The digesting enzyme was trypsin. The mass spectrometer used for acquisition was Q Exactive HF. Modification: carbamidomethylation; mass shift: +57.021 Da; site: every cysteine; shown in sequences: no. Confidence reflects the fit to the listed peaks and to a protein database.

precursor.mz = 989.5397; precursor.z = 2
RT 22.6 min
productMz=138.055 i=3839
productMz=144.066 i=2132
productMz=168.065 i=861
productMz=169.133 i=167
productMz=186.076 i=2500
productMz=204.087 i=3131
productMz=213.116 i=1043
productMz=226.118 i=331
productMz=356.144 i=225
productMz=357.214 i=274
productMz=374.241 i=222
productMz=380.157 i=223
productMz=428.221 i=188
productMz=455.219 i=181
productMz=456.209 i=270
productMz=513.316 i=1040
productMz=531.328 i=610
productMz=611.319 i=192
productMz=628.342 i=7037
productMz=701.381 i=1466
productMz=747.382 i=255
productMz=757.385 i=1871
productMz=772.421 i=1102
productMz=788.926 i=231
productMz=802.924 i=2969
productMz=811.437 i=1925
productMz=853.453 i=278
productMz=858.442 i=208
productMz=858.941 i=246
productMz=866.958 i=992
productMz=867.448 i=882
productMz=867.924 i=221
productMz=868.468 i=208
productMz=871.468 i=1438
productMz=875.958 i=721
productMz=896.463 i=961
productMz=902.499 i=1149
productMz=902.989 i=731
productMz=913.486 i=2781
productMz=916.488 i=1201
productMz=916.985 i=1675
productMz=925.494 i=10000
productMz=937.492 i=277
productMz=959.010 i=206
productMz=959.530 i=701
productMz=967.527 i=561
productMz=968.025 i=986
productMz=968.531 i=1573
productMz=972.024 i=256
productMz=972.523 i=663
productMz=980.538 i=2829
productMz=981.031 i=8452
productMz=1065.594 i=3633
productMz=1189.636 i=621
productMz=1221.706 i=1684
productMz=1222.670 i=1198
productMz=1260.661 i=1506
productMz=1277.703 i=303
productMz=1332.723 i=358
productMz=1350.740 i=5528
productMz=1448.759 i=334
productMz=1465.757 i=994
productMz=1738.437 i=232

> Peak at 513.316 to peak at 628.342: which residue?
The observed gap, 115.026, agrees with the residue mass of aspartate (D), 115.027.

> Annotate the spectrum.
y(3)+ (374.241) | y(6)+ (701.381) | y(7)+ (772.421) | y(10)+ (1065.594) | y(11)+ (1221.706) | y(12)+ (1350.740) | y(13)+ (1465.757) | y(14)++ (811.437) | y(15)++ (875.958) | b(3)+ (357.214) | b(4)+ (513.316) | b(5)+ (628.342) | b(6)+ (757.385) | b(7)+ (913.486) | b(11)+ (1277.703) | b(14)++ (802.924) | b(15)++ (866.958) | b(16)++ (916.488) | y(12)-H2O+ (1332.723) | y(15)-NH3++ (867.448) | b(5)-NH3+ (611.319) | b(7)-NH3+ (896.463) | b(10)-NH3+ (1189.636) | b(11)-NH3+ (1260.661) | b(15)-NH3++ (858.442) | precursor-H2O++ (980.538) | precursor-NH3++ (981.031) | internal PTEQ (456.209) | b(15)-NH3++ 13C (858.941) | b(16)++ 13C (916.985)

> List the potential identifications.
VKERDERPPVAPTEQVK
Confidence in the match: 0.98

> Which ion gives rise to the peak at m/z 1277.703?
m/z 1277.703 is identified as b(11)+, representing the first 11 residues (VKERDERPPVA), charge 1+.

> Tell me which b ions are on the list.
b3, b4, b5, b6, b7, b11, b14, b15 and b16.

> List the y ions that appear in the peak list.
y3, y6, y7, y10, y11, y12, y13, y14 and y15.

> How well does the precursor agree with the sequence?
The computed m/z is 989.5394; the error is therefore +0.3 ppm.